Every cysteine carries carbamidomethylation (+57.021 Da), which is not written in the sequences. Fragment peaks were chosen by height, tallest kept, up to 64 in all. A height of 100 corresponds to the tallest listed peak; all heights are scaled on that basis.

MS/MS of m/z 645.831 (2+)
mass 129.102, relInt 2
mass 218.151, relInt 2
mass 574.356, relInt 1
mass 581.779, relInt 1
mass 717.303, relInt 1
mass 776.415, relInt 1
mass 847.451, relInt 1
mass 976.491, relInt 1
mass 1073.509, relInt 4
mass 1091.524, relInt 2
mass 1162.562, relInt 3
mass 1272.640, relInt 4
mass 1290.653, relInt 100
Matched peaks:
mz,ion
218.151,y2 +AK
574.356,y5 +KVE
776.415,y7 +SD
847.451,y8 +A
976.491,y9 +E
1091.524,y10 +D
1162.562,y11 +A
581.779,y11++
717.303,b7
1073.509,b10 +KVE
129.102,y1-H2O
1290.653,precursor
Best candidate: KADEASDKVEAK - fairly confident, 90%
Modifications: none | Chemical formula: C53H91N15O22 | Calculated monoisotopic mass: 1289.6463 Da | Share of listed intensity explained: 97% | Bonds covered: 7 of 11 | Precursor neutral mass: 1289.647 Da

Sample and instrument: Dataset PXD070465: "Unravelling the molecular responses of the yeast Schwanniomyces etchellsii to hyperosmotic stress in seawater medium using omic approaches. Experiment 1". Conditions of this sample: organism: Schwanniomyces etchellsii; strain: CECT 11406; material: yeast cells. The digestion used trypsin. Tandem mass spectra were obtained on TripleTOF 6600+.